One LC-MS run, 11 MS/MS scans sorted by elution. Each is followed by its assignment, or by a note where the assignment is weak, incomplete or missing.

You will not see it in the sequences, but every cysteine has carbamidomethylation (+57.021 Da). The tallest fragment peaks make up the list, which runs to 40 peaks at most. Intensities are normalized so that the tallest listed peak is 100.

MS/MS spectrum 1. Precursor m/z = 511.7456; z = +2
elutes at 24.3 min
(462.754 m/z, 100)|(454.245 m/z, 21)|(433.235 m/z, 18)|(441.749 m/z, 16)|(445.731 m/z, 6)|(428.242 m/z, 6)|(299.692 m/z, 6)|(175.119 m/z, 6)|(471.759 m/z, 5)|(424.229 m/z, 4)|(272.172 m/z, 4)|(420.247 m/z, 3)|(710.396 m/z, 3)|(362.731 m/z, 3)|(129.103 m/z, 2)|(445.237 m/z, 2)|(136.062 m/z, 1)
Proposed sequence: no confident match

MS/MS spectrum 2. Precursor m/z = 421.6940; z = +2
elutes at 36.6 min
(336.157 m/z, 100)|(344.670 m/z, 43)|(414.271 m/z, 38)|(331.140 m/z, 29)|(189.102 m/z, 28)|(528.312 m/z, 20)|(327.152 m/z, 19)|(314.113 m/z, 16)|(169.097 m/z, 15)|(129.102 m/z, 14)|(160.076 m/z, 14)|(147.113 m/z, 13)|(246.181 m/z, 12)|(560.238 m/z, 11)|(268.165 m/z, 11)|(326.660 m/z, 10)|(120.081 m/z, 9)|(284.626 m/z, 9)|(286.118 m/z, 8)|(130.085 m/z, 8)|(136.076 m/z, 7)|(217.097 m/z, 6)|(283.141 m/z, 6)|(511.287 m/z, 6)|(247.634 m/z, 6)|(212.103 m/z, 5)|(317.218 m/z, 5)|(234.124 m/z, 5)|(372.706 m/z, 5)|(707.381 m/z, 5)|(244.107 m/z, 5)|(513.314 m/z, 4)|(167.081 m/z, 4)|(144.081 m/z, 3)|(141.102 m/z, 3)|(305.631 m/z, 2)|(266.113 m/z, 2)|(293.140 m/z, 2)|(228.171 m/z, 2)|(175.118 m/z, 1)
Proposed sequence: S[+79.9663]FNPAVK (near certain, 98%)
Backbone bonds with an ion: 5 of 6; Stretches of unproven order: S1-F2
Peak identities:
147.113: y(1)
246.181: y(2)
317.218: y(3)
414.271: y(4)
528.312: y(5)
129.102: y(1)-H2O
130.085: y(1)-NH3
228.171: y(2)-H2O
511.287: y(5)-NH3
217.097: b(2)-H3PO4
331.140: b(3)-H3PO4
372.706: parent-H3PO4 2+
268.165: int. PAV
283.141: int. NPA
120.081: immonium F

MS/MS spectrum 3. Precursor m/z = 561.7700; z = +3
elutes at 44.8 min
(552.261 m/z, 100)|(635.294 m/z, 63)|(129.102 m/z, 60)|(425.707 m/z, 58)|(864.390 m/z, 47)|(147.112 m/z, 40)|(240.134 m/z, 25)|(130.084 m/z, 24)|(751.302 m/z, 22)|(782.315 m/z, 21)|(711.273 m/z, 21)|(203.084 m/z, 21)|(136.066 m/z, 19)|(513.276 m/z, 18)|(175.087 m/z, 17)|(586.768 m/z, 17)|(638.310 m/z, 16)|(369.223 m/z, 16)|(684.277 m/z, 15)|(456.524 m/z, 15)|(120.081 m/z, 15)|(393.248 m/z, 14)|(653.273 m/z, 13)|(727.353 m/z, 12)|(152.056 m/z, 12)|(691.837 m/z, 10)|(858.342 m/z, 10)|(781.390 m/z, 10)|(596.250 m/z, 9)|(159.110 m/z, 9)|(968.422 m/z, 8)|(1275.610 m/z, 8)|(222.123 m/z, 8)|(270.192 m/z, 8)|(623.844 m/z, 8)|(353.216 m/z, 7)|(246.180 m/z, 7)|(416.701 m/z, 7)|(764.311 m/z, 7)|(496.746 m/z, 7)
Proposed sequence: no reliable match

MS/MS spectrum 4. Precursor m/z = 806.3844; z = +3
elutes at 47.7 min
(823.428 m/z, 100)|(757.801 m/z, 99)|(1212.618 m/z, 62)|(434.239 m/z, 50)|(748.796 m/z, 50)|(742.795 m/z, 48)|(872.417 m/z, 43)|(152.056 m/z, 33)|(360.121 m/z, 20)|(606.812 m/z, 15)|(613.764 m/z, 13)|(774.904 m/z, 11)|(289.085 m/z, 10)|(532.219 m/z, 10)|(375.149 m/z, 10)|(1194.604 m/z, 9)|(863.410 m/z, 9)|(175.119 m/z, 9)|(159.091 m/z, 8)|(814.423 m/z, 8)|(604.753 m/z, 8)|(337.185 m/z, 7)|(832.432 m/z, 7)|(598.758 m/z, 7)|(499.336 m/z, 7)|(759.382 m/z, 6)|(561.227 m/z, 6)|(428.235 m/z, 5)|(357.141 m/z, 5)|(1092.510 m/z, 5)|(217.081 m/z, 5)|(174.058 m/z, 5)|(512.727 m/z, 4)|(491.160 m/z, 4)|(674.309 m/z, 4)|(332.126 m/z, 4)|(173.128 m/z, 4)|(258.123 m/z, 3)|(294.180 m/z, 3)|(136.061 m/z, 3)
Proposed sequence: unassigned

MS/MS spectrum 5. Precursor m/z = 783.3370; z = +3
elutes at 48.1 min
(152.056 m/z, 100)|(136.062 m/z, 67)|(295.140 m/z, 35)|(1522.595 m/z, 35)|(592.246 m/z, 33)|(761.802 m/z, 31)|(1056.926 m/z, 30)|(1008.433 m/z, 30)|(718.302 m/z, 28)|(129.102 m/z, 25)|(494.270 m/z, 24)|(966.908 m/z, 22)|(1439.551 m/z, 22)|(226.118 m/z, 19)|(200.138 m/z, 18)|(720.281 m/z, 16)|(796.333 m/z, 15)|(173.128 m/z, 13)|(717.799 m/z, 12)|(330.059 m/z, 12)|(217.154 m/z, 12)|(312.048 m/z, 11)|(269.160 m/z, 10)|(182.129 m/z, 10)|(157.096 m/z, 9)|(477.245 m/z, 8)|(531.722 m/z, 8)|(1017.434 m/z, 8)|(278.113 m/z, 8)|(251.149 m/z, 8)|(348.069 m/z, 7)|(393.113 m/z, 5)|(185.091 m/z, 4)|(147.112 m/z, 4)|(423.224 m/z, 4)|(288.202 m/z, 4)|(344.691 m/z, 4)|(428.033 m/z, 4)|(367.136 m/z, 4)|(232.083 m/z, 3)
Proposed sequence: no peptide assigned

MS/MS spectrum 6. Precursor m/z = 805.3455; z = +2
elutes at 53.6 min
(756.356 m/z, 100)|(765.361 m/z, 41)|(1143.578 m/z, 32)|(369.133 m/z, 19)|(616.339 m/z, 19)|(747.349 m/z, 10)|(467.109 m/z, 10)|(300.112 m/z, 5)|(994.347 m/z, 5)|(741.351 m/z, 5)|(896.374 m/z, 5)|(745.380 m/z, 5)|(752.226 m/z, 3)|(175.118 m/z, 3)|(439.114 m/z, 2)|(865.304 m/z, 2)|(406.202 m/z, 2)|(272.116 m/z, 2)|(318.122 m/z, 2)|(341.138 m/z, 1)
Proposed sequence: unidentified

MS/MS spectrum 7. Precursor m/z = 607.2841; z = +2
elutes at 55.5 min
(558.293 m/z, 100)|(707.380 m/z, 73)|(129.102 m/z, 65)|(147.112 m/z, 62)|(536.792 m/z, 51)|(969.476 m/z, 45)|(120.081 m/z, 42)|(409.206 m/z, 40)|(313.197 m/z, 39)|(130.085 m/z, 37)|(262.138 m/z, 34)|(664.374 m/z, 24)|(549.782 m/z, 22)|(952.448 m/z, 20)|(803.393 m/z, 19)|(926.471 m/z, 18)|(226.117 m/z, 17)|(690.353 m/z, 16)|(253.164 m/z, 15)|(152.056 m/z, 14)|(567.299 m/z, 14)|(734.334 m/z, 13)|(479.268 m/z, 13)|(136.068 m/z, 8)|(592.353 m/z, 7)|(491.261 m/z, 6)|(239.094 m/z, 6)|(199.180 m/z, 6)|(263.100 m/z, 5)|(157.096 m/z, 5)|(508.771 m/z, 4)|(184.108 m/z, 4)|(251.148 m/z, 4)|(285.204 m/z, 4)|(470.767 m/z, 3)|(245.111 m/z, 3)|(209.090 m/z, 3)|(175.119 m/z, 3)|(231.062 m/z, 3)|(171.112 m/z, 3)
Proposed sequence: no peptide assigned

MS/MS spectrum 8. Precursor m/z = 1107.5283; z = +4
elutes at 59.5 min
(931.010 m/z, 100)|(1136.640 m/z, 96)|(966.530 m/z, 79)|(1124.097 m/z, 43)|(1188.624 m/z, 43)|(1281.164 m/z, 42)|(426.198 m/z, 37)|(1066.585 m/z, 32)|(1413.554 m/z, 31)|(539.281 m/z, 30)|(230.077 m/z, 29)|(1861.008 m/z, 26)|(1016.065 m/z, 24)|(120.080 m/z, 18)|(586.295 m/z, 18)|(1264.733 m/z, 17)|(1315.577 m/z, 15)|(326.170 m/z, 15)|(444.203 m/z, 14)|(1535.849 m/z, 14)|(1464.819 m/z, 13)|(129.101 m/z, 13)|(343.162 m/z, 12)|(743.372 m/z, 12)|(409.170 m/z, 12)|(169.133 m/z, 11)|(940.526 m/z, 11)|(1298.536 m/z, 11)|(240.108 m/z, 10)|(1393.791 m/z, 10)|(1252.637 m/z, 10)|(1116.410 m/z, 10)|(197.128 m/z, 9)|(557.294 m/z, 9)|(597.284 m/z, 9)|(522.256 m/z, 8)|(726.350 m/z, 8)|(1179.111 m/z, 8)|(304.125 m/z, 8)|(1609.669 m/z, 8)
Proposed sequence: no reliable match

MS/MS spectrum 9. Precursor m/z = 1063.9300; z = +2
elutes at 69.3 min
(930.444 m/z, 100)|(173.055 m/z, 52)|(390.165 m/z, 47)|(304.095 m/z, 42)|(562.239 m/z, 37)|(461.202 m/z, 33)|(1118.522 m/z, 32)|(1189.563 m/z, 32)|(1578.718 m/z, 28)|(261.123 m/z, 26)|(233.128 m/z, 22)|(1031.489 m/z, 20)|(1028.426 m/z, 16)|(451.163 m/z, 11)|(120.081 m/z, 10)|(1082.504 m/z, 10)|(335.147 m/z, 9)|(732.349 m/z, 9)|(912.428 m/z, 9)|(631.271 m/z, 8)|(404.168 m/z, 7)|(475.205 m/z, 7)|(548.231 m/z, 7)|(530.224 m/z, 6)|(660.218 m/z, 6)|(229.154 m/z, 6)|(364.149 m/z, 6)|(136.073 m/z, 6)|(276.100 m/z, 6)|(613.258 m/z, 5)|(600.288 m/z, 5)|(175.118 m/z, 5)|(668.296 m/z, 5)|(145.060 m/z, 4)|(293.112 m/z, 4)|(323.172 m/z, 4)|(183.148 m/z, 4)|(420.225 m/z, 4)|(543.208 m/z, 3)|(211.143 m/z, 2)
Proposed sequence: not identified

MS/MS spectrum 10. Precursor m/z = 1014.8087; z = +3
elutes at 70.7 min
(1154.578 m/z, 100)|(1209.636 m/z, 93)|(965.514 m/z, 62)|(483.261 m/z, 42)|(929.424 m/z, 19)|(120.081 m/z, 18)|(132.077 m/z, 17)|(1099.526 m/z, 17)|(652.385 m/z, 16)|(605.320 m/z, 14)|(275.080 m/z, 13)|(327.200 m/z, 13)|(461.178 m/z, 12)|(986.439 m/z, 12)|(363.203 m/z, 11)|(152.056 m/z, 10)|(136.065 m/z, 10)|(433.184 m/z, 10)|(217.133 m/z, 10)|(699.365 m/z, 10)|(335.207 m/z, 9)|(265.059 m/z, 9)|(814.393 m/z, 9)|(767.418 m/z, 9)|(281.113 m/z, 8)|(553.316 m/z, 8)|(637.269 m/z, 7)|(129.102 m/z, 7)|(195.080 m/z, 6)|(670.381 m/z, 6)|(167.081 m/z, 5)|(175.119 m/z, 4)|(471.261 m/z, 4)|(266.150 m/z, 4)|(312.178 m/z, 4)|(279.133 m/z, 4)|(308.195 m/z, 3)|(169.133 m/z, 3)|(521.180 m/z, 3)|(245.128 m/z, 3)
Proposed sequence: unknown

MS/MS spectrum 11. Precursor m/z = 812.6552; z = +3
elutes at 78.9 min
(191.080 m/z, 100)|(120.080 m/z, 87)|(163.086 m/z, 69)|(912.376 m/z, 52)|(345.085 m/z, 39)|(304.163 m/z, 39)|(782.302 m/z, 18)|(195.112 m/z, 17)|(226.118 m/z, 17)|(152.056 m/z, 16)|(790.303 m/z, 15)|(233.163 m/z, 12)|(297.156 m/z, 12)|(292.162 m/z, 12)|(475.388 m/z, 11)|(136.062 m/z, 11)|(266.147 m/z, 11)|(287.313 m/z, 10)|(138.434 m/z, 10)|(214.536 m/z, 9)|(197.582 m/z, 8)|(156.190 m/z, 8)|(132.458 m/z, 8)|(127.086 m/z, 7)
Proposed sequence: not identified

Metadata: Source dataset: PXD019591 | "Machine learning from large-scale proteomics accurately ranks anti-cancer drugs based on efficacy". Sampled organism(s): Homo sapiens. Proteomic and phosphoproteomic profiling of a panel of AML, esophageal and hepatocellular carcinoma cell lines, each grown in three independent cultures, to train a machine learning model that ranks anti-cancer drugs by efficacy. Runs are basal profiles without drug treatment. Sample conditions: material: cancer cell line. Enzymatic digestion was performed using trypsin. Measurements were performed with Q Exactive Plus as the instrument.